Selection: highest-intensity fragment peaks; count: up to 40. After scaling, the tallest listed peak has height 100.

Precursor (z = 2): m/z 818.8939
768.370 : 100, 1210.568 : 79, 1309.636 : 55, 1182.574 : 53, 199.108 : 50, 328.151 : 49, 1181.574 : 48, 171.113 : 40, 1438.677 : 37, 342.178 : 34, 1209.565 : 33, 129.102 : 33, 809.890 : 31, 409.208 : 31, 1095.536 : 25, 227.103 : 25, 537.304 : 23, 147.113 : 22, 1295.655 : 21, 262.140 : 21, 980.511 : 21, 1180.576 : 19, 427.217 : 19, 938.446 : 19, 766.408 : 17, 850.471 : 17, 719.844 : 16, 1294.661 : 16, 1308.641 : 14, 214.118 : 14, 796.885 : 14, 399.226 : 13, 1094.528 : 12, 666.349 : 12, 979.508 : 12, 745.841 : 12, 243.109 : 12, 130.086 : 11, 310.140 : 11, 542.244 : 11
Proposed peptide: TPEVDDEALEKFDK as its M+1 isotope
Assignment confidence: fairly high, 90%
Not ruled out: none
Elemental formula: C71H110N16O28
Monoisotopic mass: 1634.7675 Da
Bond coverage: 11 of 13
Observed mass: 1635.773 Da (M+1 peak)
Peak assignments: 147.113 -> y1 | 262.140 -> y2 | 409.208 -> y3 | 537.304 -> y4 | 666.349 -> y5 | 850.471 -> y7 | 979.508 -> y8 | 1094.528 -> y9 | 1209.565 -> y10 | 1308.641 -> y11 | 199.108 -> b2 | 328.151 -> b3 | 427.217 -> b4 | 542.244 -> b5 | 129.102 -> y1-H2O | 130.086 -> y1-NH3 | 310.140 -> b3-H2O | 171.113 -> a2 | 399.226 -> a4 | 809.890 -> p-NH3++ | 227.103 -> PE internal | 980.511 -> y8 M+1 | 1095.536 -> y9 M+1 | 1210.568 -> y10 M+1 | 1309.636 -> y11 M+1

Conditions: Origin (species): Homo sapiens. The sample: strain: HEK293A; material: cell lysate immunoprecipitate; extract: S-protein agarose pull-down, SDS-PAGE gel slices, trypsin digest. The digesting enzyme was trypsin. Fragmentation by HCD; spectra measured on LTQ Orbitrap Elite.